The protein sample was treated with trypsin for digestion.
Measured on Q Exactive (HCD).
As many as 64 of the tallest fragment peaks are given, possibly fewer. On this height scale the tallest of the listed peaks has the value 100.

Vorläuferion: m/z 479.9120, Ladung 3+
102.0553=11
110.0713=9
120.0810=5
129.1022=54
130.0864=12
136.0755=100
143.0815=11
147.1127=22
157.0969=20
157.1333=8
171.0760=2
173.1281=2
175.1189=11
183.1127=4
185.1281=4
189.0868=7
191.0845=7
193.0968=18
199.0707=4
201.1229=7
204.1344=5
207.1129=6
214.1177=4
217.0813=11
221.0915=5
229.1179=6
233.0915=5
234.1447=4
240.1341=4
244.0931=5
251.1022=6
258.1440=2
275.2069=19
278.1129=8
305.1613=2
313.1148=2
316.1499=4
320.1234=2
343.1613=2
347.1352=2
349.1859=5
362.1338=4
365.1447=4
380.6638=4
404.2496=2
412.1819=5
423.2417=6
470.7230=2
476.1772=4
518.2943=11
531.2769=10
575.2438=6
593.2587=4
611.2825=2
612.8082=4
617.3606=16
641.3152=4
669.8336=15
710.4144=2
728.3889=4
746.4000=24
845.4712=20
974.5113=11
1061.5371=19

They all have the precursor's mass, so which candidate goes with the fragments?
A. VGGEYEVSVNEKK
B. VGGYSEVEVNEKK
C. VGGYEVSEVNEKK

B, peptide VGGYSEVEVNEKK. Per candidate, the matched b and y ions number 11 for A, 17 for B and 13 for C.

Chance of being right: 0.99
What each peak is:
- y1 +K, 147.1127
- y2 +K, 275.2069
- y3 +E, 404.2496
- y4 +N, 518.2943
- y5 +V, 617.3606
- y6 +E, 746.4000
- y7 +V, 845.4712
- y7^2+, 423.2417
- y8 +E, 974.5113
- y9 +S, 1061.5371
- y9^2+, 531.2769
- y10^2+ +Y, 612.8082
- y11^2+ +G, 641.3152
- y12^2+ +G, 669.8336
- b2 +VG, 157.0969
- b3 +G, 214.1177
- b6 +YSE, 593.2587
- y1-17, 130.0864
- y6-18, 728.3889
- b6-18, 575.2438
- a2, 129.1022
- int. SE-28, 189.0868
- int. GY-28, 193.0968
- int. SE-18, 199.0707
- int. EV-28, 201.1229
- int. SE, 217.0813
- int. GY, 221.0915
- int. EV, 229.1179
- int. YS-18, 233.0915
- int. EK-18, 240.1341
- int. NE, 244.0931
- int. YS, 251.1022
- int. EK, 258.1440
- int. GGY, 278.1129
- int. SEV, 316.1499
- int. EVN, 343.1613
- int. GGYS, 365.1447
- immonium E, 102.0553
- immonium Y, 136.0755